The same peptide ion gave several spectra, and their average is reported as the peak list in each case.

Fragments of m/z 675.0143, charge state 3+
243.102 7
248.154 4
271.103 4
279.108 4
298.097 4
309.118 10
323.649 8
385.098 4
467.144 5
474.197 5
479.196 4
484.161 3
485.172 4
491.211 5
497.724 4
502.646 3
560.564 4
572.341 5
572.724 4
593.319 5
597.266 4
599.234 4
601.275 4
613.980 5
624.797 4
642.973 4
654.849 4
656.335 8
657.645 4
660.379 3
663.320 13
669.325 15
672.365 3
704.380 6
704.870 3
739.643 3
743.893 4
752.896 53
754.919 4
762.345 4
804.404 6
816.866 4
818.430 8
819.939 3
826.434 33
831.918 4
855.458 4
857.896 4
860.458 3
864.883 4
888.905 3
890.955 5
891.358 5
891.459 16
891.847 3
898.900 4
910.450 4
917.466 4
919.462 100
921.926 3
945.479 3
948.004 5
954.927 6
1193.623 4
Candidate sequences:
* GQGEFPTLLYRPETWTK (99%)
Modified residues: none | Monoisotopic mass: 2022.0211 Da | Backbone bonds with an ion: 8 of 16
Peaks accounted for: 243.102 b3, 248.154 y2, 599.234 b6-17, 669.325 parent-17(3+), 704.380 y11(2+), 704.870 y11(2+) iso1, 743.893 y12-18(2+), 752.896 y12(2+), 826.434 y13(2+), 890.955 y14(2+), 910.450 y15-18(2+), 917.466 y7, 919.462 y15(2+), 1193.623 y9

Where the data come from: The sample under study is from Zea mays. These are CID spectra.